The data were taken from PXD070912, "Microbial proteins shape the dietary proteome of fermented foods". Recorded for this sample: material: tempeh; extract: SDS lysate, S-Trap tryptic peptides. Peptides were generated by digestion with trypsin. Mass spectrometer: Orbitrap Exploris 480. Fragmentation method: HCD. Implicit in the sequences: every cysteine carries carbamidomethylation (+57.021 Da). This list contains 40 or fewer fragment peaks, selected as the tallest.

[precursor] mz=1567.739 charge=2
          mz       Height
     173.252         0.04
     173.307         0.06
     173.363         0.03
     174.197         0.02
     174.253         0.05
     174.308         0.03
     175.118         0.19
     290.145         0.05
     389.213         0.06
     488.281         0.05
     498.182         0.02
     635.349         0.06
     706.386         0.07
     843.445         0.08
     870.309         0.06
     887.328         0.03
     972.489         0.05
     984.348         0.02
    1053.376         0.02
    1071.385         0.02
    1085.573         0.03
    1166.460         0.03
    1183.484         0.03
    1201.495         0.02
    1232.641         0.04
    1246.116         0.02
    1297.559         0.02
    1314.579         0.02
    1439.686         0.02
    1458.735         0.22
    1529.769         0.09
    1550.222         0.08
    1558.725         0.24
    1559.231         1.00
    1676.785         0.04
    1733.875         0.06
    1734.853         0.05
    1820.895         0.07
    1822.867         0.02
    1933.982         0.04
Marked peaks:
  175.118 y1
  290.145 y2
  389.213 y3
  488.281 y4
  498.182 b4-NH3
  635.349 y5
  706.386 y6
  843.445 y7
  870.309 b7-NH3
  887.328 b7
  972.489 y8
  984.348 b9-NH3
  1071.385 b10-NH3
  1085.573 y9
  1183.484 b11-H2O
  1201.495 b11
  1232.641 y10
  1246.116 y23++
  1297.559 b12-NH3
  1314.579 b12
  1439.686 y26++
  1458.735 y12
  1529.769 y13
  1558.725 parent-H2O++
  1559.231 parent-NH3++
  1733.875 y15
  1820.895 y16
  1933.982 y17
Best candidate: QQEEENEGGSILSGFAPEFLEHAFVVDR
Confidence: 99%
Also possible: none in contention
Formula: C138H204N36O48
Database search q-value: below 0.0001
Neutral mass: 3133.463 Da